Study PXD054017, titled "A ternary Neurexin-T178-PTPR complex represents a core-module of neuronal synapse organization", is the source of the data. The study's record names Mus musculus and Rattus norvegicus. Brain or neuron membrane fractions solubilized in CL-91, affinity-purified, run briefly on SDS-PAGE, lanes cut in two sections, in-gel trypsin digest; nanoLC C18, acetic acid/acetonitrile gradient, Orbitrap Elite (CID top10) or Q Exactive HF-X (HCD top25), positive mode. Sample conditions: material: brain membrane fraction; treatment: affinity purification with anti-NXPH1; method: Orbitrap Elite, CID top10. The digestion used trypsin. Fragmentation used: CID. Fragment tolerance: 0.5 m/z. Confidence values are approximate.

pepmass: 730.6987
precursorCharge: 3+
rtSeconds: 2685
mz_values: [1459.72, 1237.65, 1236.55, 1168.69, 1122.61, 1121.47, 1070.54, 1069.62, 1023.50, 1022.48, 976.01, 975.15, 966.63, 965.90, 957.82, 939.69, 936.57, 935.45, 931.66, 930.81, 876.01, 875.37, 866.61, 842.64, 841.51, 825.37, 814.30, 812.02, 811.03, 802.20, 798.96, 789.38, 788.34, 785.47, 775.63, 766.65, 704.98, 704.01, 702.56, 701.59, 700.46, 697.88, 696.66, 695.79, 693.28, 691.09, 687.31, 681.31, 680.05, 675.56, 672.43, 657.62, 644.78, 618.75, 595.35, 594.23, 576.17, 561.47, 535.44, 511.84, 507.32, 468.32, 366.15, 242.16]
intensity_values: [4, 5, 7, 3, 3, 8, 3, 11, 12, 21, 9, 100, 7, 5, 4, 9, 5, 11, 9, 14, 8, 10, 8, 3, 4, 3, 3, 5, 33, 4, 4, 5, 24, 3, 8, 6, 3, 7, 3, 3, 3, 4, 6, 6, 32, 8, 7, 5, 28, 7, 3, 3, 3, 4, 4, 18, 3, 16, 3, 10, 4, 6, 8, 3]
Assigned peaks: 242.16 b2; 366.15 y7(2+); 507.32 y5; 511.84 y10(2+); 561.47 y11(2+); 594.23 y6; 595.35 y6 13C; 618.75 y12(2+); 675.56 y13(2+); 693.28 y20(3+); 775.63 y15(2+); 788.34 y8; 789.38 y8 13C; 798.96 b15(2+); 811.03 y16(2+); 841.51 b8; 866.61 y17-H2O(2+); 875.37 y17(2+); 935.45 y9; 939.69 y18(2+); 965.90 y19-H2O(2+); 975.15 y19(2+); 1022.48 y10; 1023.50 y10 13C; 1069.62 b10; 1070.54 b10 13C; 1121.47 y11; 1122.61 y11 13C; 1168.69 b11; 1236.55 y12; 1459.72 b14
ID: LKAQEAEALDVSFGHSSSSAR
ID confidence: firm
Not ruled out: -
Chemical formula: C92H148N28O34
Theoretical neutral mass: 2189.0713 Da
Explained intensity: 67%
Cleavages seen: 15 of 20
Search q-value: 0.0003
Order not shown by the fragments: E7-A8, S17-R21